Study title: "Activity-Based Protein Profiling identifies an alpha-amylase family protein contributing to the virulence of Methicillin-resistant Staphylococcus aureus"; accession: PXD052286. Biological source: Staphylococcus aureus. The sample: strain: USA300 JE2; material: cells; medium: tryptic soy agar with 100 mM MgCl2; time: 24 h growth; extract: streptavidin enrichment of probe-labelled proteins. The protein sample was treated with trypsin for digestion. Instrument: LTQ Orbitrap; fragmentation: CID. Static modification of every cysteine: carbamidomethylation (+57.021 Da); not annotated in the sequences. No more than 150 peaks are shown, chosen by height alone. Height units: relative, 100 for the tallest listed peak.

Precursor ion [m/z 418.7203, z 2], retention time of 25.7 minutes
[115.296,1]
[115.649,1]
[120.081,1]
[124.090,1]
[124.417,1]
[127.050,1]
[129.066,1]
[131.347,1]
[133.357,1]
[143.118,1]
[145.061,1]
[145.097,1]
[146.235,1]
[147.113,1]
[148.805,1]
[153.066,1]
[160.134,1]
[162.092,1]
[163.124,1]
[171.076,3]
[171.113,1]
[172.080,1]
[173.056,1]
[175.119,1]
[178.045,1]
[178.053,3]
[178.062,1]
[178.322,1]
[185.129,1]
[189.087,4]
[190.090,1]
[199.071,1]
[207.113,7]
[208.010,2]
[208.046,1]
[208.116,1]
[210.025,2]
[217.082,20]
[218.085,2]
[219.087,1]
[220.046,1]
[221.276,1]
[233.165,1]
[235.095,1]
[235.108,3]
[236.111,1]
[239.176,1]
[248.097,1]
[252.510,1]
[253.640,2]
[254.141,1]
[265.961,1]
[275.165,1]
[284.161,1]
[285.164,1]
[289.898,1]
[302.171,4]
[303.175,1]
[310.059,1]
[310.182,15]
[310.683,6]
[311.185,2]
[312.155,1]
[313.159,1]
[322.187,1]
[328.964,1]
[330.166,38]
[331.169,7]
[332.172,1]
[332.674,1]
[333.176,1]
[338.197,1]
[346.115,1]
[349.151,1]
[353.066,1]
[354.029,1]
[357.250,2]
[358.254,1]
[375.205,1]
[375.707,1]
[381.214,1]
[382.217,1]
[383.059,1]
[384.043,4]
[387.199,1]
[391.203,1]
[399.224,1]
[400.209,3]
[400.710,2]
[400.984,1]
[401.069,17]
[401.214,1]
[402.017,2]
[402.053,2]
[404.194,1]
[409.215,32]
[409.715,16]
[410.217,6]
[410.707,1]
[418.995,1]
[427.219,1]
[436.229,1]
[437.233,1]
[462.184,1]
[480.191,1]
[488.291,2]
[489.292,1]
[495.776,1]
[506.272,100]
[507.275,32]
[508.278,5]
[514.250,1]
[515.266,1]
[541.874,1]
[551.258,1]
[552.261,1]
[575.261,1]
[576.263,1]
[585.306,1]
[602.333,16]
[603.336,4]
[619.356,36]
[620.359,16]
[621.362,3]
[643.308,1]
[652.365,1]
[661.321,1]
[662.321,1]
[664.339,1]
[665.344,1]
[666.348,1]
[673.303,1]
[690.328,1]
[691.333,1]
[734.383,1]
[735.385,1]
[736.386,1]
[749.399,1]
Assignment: SFNMPIK
Confidence in the match: moderate
Next best: TDLPSFR picked at isotope +1 (very weak)
Measured neutral mass: 835.426 Da
Fragment matches (top candidate): y1 147.11, y3 357.25, y4 488.29, y5 602.33, y6 749.40, y6^2 375.21, b2 235.11, b3 349.15, b4 480.19, b6 690.33, y5-NH3 585.31, b4-H2O 462.18, b6-NH3 673.30, a2 207.11, Imm-F 120.08, a2 M+1 208.12, b2 M+1 236.11, y3 M+1 358.25, y4 M+1 489.29, y5 M+1 603.34, b6 M+1 691.33